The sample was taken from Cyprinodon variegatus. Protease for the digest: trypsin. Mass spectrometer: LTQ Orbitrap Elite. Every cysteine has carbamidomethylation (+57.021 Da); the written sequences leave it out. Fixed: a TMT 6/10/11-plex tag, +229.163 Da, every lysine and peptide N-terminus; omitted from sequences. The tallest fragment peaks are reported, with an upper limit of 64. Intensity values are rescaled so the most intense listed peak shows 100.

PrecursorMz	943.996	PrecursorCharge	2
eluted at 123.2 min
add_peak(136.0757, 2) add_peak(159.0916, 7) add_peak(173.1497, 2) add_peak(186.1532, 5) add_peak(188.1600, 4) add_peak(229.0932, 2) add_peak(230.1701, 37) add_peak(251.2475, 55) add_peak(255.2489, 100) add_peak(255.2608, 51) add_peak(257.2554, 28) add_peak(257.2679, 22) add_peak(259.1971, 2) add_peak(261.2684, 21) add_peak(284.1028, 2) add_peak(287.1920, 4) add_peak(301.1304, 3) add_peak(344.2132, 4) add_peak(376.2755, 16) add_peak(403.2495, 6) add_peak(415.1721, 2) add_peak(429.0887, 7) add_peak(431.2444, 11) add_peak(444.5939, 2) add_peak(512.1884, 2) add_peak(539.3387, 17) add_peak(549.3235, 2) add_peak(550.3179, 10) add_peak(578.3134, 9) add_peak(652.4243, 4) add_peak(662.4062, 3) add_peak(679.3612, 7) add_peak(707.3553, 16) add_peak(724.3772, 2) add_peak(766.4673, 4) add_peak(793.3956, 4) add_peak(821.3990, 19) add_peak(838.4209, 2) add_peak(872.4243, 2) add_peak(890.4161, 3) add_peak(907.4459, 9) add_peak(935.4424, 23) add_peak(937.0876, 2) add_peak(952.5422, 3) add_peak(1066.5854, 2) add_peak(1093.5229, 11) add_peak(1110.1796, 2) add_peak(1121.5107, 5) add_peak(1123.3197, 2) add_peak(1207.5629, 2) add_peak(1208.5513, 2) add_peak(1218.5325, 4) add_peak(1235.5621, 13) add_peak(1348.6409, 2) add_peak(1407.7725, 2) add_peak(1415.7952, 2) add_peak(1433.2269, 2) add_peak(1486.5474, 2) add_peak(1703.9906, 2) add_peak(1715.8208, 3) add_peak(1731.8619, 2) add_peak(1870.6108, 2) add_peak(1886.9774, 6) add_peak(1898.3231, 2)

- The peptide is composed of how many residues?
  12 amino acid residues.

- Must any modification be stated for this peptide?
  The answer is no.

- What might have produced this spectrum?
  GGSFENNWNIYK
Assignment confidence: 0.99

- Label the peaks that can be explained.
  Imm-Y at 136.0757, Imm-W at 159.0916, whole tag at 230.1701, a(1) at 259.1971, b(1) at 287.1920, b(2) at 344.2132, y(1) at 376.2755, a(3) at 403.2495, int NNW at 415.1721, b(3) at 431.2444, y(2) at 539.3387, a(4) at 550.3179, b(4) at 578.3134, y(3) at 652.4243, a(5) at 679.3612, b(5) at 707.3553, y(4) at 766.4673, b(6) at 821.3990, a(7) at 907.4459, b(7) at 935.4424, y(5) at 952.5422, y(6) at 1066.5854, a(8) at 1093.5229, b(8) at 1121.5107, a(9) at 1207.5629, b(9)-NH3 at 1218.5325, b(9) at 1235.5621, b(10) at 1348.6409, precursor at 1886.9774

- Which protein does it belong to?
  ATP-dependent 6-phosphofructokinase (A0A3Q2GNP6), residues 375 to 386.